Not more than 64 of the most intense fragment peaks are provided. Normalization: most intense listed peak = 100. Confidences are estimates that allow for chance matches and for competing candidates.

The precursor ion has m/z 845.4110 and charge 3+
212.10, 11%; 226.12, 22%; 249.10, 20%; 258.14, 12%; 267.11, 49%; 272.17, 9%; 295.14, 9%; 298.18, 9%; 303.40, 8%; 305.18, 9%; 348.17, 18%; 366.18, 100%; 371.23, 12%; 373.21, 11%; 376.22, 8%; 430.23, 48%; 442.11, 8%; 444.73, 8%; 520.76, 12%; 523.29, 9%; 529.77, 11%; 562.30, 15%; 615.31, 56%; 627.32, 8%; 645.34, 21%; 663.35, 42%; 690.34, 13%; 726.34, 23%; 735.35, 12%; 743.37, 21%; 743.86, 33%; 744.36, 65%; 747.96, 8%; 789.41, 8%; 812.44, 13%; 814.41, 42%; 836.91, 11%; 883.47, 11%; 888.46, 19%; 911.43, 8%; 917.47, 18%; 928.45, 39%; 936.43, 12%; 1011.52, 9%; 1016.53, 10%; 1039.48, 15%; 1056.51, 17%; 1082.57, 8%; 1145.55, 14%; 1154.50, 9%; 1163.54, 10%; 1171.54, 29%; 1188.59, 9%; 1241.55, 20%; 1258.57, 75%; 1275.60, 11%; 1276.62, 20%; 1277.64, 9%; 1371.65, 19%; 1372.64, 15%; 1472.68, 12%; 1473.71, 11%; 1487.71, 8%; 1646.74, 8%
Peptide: EHVPVTPQC[Propionamide]TLSDQNAQGQGPEK
Posterior probability: 0.90
PTMs: propionamide on C9 | Elemental formula: C105H168N32O39S | Calculated mass: 2533.1867 Da | Error: +9.6 ppm | Backbone bonds with an ion: 16 of 22 | From protein: Tyrosine-protein phosphatase non-receptor type 13 (PTPN13, Q12923) | Location: 1459-1481 | Taxon: Homo sapiens | Measured neutral mass: 2533.211 Da | Order taken from the database: E1-H2, P4-V5, P7-Q8, G18-Q19, P21-K23
Interpreted peaks:
internal PQ 226.12
b2-H2O 249.10
y2-H2O 258.14
b2 267.11
internal PVT 298.18
b3-H2O 348.17
b3 366.18
y3 373.21
y4 430.23
b8++ 444.73
internal PVTPQ 523.29
b5 562.30
y6 615.31
b6-H2O 645.34
b6 663.35
y7-NH3 726.34
y7 743.37
y8 814.41
b8 888.46
y9-NH3 911.43
y9 928.45
y17++ 936.43
y10-NH3 1039.48
y10 1056.51
b10-H2O 1145.55
y11-NH3 1154.50
b10 1163.54
y11 1171.54
y12-NH3 1241.55
y12 1258.57
y13 1371.65
y14 1472.68
y15 1646.74

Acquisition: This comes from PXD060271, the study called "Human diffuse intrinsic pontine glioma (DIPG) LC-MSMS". Sample organism: Homo sapiens. The sample: material: cells; extract: anti-Flag immunoprecipitation. Digested with trypsin. These are HCD spectra acquired on Q Exactive HF.